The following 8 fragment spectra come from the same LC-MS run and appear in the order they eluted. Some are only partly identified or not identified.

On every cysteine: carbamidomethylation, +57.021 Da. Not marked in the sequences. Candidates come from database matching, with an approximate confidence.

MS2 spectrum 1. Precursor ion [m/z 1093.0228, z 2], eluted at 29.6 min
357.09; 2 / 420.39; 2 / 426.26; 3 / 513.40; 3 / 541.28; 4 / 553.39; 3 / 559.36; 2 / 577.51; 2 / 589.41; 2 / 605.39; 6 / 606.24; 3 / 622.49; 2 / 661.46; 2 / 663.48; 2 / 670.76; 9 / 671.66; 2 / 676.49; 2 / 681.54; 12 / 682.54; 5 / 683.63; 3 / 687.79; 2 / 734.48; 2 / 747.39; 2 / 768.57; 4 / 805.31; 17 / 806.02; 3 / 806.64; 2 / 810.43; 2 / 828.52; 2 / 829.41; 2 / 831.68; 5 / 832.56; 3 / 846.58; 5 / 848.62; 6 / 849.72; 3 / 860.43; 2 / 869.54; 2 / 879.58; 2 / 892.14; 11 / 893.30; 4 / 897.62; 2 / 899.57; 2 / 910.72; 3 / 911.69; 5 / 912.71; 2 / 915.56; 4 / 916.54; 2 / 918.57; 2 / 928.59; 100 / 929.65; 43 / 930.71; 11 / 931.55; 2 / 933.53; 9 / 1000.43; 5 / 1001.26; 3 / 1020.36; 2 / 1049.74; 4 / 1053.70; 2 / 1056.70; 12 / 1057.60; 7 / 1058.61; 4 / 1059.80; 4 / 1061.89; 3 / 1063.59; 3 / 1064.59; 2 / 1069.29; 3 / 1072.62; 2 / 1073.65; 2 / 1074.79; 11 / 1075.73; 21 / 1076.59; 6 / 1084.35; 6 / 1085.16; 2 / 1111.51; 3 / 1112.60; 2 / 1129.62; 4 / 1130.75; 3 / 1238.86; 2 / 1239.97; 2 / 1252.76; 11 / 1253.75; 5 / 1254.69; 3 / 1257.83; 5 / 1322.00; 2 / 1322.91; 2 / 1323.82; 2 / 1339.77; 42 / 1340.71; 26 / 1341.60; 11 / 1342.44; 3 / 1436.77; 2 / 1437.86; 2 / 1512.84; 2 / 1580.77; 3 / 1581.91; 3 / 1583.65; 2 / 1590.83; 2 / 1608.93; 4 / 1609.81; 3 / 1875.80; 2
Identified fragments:
605.39,y_7
734.48,y_8
928.59,y_10
1056.70,y_11
1252.76,y_13
1339.77,y_14
670.76,y_14^2
1608.93,y_17
805.31,y_17^2
848.62,y_18^2
892.14,y_19^2
1049.74,y_22^2
846.58,b_9
933.53,b_10
1129.62,b_12
1257.83,b_13
1580.77,b_16
1437.86,y_15-17
559.36,b_6-18
828.52,b_9-18
915.56,b_10-18
916.54,b_10-18+i
929.65,y_10+i
1057.60,y_11+i
1130.75,b_12+i
1253.75,y_13+i
1340.71,y_14+i
1581.91,b_16+i
1609.81,y_17+i
ID: SVSESSPGDSPVKPPEGSSGAAR (0.99)
Precursor mass error: +0.7 ppm; Share of listed intensity explained: 59%; Source protein: Caskin-1 (Caskin1, Q6P9K8); Precursor neutral mass: 2184.031 Da

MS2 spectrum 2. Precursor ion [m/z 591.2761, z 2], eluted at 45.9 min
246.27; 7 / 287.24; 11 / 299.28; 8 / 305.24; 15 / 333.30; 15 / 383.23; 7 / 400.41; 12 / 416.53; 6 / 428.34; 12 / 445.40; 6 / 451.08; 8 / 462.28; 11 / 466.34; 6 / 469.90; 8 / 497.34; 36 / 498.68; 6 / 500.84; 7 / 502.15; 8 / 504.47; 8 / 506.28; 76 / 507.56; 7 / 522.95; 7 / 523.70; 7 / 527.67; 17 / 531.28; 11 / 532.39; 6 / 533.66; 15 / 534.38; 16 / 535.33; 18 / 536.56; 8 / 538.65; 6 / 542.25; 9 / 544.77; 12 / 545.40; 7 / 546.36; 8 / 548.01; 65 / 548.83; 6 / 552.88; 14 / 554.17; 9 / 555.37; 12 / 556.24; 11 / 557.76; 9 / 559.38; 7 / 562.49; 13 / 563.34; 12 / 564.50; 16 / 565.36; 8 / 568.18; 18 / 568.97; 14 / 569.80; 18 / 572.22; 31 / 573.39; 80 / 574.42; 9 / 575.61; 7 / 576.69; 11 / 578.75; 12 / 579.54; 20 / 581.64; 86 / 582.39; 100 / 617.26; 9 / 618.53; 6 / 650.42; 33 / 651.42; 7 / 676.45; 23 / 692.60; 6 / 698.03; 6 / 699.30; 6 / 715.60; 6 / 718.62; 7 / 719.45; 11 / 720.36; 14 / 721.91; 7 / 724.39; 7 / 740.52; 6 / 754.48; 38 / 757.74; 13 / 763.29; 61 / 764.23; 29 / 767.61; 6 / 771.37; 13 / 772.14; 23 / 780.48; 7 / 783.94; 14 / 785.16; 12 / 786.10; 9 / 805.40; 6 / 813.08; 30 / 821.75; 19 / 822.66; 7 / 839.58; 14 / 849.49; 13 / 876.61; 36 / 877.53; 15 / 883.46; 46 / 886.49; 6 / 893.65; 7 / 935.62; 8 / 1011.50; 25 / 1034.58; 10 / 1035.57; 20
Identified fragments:
333.30,y_2
462.28,y_3
754.48,y_5
883.46,y_6
1011.50,y_7
506.28,y_7^2
299.28,b_3
428.34,b_4
720.36,b_6
849.49,b_7
1035.57,b_8
573.39,b_5-18
582.39,parent-18^2
574.42,b_5-18+i
ID: GLQEYEEWK (0.85)
Precursor mass error: -2.0 ppm; Share of listed intensity explained: 28%; Source protein: Nitric oxide synthase 1 (Nos1, Q9Z0J4); Precursor neutral mass: 1180.538 Da

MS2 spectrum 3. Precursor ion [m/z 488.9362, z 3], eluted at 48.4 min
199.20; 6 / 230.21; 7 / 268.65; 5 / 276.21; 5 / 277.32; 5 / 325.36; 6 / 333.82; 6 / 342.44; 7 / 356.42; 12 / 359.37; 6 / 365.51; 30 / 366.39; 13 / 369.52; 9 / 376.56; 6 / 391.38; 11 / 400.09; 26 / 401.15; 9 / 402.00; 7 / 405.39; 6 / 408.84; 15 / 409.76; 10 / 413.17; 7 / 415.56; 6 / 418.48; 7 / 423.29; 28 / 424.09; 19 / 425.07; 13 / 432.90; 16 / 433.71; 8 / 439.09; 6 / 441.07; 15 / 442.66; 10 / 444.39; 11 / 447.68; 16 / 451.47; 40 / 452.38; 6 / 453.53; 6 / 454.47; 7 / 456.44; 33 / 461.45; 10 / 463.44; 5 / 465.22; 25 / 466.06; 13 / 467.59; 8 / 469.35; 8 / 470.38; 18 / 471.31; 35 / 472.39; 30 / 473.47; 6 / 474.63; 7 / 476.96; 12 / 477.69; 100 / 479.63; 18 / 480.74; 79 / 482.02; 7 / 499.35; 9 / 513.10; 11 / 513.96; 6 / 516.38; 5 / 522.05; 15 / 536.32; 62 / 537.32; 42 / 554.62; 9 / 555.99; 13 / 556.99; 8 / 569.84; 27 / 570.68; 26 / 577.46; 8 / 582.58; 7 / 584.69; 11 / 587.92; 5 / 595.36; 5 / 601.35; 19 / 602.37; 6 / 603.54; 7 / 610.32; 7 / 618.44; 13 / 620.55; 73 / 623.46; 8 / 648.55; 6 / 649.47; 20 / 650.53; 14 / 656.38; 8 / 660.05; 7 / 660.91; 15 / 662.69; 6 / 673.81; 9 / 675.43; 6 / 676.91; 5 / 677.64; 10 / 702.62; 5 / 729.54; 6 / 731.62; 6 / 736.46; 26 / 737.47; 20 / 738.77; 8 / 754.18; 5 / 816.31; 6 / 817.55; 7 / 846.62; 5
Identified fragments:
276.21,y_2
423.29,y_3
536.32,y_4
649.47,y_5
736.46,y_6
432.90,y_7^2
618.44,y_10^2
230.21,b_2
601.35,b_5
365.51,b_6^2
408.84,b_7^2
465.22,b_8^2
522.05,b_9^2
595.36,b_10^2
356.42,b_6-18^2
456.44,b_8-18^2
602.37,b_5+i
ID: TKELEQSLLFEK (0.99)
Precursor mass error: -0.3 ppm; Share of listed intensity explained: 23%; Source protein: CAP-GLY domain containing linker protein 1 (Clip1, F8WIA1); Precursor neutral mass: 1463.787 Da

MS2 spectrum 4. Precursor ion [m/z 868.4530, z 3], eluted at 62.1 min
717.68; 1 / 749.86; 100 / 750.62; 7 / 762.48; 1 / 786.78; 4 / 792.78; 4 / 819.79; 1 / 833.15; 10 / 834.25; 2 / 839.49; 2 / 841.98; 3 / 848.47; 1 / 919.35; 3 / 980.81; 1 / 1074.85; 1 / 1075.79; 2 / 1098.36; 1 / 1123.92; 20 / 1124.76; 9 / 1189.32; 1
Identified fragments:
919.35,y_18^2
1123.92,y_22^2
749.86,y_22^3
792.78,y_23^3
ID: DLEPPSQAAGINVEIIHSEASANLK (0.60)
Precursor neutral mass: 2602.337 Da

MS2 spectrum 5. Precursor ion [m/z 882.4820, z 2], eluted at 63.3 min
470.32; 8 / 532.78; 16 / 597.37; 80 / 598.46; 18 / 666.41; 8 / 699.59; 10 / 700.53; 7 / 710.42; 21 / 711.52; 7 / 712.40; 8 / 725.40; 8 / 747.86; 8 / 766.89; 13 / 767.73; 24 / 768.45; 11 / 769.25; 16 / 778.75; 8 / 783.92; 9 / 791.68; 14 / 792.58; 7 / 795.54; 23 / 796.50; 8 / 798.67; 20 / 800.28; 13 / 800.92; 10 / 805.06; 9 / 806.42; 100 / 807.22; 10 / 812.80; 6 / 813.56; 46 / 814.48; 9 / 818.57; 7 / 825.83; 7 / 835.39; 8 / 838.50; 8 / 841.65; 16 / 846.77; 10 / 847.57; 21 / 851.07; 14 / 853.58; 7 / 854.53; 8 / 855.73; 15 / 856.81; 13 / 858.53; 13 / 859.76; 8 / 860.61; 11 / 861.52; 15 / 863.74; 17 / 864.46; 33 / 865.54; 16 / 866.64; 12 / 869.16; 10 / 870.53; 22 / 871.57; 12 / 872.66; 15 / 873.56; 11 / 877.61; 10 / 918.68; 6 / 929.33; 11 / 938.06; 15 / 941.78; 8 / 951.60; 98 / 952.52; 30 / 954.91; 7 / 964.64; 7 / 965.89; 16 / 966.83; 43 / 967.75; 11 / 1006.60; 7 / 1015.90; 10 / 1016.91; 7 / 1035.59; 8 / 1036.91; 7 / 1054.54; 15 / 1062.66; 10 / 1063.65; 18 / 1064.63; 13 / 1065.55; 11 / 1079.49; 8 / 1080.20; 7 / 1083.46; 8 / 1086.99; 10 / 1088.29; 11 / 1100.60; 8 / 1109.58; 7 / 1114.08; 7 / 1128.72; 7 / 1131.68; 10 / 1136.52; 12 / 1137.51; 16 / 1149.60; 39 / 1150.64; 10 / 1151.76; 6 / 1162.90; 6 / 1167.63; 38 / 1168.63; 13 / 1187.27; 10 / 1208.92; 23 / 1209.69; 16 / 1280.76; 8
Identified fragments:
597.37,y_5
710.42,y_6
854.53,y_8
951.60,y_9
1064.63,y_10
1280.76,y_12
813.56,b_7
1054.54,b_10
1167.63,b_11
795.54,b_7-18
1149.60,b_11-18
598.46,y_5+i
711.52,y_6+i
814.48,b_7+i
952.52,y_9+i
1065.55,y_10+i
1168.63,b_11+i
ID: IQELESLPGSLPPDLR (0.99)
Precursor mass error: +1.7 ppm; Share of listed intensity explained: 31%; Source protein: SWI/SNF-related matrix-associated actin-dependent regulator of chromatin subfamily A member 2 (Smarca2, Q6DIC0); Precursor neutral mass: 1762.949 Da

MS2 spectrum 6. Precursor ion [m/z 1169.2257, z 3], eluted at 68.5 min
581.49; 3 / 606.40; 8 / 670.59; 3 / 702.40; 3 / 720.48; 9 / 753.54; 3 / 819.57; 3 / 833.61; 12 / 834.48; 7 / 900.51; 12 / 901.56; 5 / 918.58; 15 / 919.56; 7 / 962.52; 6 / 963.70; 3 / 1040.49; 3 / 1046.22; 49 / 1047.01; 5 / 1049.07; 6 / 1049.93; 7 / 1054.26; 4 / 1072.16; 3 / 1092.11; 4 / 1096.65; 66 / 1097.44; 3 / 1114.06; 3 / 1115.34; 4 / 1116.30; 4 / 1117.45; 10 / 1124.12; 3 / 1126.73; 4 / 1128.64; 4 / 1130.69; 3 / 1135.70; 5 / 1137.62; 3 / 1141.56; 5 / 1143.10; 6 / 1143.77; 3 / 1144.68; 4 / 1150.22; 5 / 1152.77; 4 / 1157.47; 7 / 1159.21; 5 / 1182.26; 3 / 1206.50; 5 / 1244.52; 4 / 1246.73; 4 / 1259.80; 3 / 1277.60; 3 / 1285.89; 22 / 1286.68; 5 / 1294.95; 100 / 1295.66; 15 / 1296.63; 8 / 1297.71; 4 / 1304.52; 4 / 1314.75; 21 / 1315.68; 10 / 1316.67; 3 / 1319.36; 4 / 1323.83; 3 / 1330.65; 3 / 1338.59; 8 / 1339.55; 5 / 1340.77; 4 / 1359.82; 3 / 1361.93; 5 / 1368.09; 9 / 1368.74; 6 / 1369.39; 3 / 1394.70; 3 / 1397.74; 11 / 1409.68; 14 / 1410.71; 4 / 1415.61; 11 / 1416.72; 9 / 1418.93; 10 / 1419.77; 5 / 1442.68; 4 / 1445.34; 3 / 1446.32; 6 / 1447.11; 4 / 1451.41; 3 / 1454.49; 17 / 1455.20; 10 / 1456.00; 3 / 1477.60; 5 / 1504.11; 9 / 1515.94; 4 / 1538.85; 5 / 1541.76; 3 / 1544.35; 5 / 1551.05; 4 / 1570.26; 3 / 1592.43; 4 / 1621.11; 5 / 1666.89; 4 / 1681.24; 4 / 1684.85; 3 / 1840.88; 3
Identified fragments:
606.40,y_6
720.48,y_7
833.61,y_8
962.52,y_9
1338.59,y_12
1409.68,y_13
1538.85,y_14
1666.89,y_15
1046.22,y_19^2
1096.65,y_20^2
1294.95,y_24^2
1368.09,y_25^2
1418.93,y_26^2
1454.49,y_27^2
1504.11,y_28^2
670.59,b_7
918.58,b_9
1144.68,b_11
1314.75,b_13
1049.07,b_20^2
702.40,y_7-18
1285.89,y_24-18^2
753.54,b_8-18
900.51,b_9-18
1397.74,b_14-18
834.48,y_8+i
901.56,b_9-18+i
919.56,b_9+i
963.70,y_9+i
1315.68,b_13+i
1339.55,y_12+i
1410.71,y_13+i
ID: VTEAVVATM(+15.99)PEGLTPDLVQEACESELNEATGTK (0.99)
Precursor mass error: +1.9 ppm; Share of listed intensity explained: 61%; Source protein: Reticulon-4 (Rtn4, Q99P72); Precursor neutral mass: 3504.655 Da

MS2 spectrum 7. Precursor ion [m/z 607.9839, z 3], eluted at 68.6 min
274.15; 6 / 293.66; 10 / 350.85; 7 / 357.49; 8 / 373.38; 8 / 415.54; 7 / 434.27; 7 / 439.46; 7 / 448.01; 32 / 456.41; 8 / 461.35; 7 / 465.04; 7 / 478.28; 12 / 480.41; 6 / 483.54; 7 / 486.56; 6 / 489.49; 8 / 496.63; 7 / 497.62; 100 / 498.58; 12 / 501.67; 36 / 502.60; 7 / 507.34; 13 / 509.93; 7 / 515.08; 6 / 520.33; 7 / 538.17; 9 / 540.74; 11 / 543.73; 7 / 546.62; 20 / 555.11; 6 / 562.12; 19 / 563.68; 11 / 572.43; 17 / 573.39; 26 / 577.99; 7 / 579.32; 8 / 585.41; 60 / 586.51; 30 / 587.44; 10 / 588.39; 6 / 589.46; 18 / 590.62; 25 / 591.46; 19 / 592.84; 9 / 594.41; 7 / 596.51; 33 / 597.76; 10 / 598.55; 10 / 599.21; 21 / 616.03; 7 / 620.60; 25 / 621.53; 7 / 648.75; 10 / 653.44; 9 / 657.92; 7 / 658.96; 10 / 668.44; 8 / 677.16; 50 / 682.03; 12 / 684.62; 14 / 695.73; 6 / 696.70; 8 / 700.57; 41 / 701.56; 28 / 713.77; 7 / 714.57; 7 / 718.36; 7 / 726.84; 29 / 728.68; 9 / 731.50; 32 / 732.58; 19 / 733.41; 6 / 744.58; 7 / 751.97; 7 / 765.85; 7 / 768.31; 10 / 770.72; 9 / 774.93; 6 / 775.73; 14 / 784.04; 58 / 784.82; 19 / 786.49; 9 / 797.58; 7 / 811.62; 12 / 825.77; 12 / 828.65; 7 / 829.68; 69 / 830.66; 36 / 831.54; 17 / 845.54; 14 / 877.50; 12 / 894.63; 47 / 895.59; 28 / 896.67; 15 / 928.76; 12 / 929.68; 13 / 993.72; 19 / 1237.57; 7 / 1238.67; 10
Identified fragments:
585.41,y_5
700.57,y_6
350.85,y_6^2
829.68,y_7
415.54,y_7^2
928.76,y_8
465.04,y_8^2
546.62,y_9^2
456.41,b_4
731.50,b_6
894.63,b_7
448.01,b_7^2
993.72,b_8
497.62,b_8^2
562.12,b_9^2
1237.57,b_10
658.96,b_11-18^2
586.51,y_5+i
732.58,b_6+i
830.66,y_7+i
895.59,b_7+i
ID: QDLVFQYVEDPTIVR (0.99)
Precursor mass error: -0.5 ppm; Share of listed intensity explained: 38%; Source protein: Plexin-A4 (Plxna4, Q80UG2); Precursor neutral mass: 1820.930 Da

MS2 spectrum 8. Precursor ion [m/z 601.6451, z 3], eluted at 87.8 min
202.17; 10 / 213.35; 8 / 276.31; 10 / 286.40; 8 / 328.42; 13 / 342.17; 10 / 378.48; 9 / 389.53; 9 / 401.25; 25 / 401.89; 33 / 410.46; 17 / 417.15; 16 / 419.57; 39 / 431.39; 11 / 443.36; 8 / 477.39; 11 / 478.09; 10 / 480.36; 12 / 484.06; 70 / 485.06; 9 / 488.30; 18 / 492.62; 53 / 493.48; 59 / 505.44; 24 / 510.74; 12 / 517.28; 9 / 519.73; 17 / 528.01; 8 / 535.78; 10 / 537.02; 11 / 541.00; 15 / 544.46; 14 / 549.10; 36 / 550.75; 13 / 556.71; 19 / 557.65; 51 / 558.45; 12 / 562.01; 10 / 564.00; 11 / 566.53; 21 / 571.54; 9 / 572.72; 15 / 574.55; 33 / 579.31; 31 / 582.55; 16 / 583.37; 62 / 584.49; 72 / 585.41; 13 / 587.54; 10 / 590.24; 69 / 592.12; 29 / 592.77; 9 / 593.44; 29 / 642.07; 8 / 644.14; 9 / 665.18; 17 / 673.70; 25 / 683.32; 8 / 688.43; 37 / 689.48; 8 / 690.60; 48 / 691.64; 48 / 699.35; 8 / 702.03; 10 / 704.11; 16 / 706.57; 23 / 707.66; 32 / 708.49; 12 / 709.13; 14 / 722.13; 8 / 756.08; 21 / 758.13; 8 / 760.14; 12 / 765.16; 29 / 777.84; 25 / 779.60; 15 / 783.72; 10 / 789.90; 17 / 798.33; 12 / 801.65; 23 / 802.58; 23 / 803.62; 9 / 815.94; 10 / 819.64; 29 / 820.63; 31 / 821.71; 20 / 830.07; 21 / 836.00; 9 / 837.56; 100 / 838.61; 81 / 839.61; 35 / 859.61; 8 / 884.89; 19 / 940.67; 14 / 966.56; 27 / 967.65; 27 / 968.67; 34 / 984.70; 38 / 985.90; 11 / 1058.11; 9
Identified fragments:
276.31,y_2
389.53,y_3
488.30,y_4
690.60,y_6
837.56,y_7
419.57,y_7^2
984.70,y_8
673.70,y_11^2
706.57,b_6
819.64,b_7
966.56,b_8
484.06,b_8^2
557.65,b_9^2
410.46,b_7^2 or y_7-18^2
985.90,y_8+i
ID: QTEVFTLFFSDVLEK (0.99)
Precursor mass error: -0.2 ppm; Share of listed intensity explained: 23%; Source protein: Rho GTPase-activating protein 5 (Arhgap5, P97393); Precursor neutral mass: 1801.913 Da

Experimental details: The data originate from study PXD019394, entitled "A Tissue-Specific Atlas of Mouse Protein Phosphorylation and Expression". The sample was prepared from Mus musculus. Sample details: run type: fraction series; material: brain; extract: whole proteome, in-gel tryptic digest; fraction: 3. Peptides were produced with trypsin as the protease. The measurements used LTQ Orbitrap as the mass spectrometer and CID for fragmentation. The fragment scans are low resolution (about ±0.5 m/z).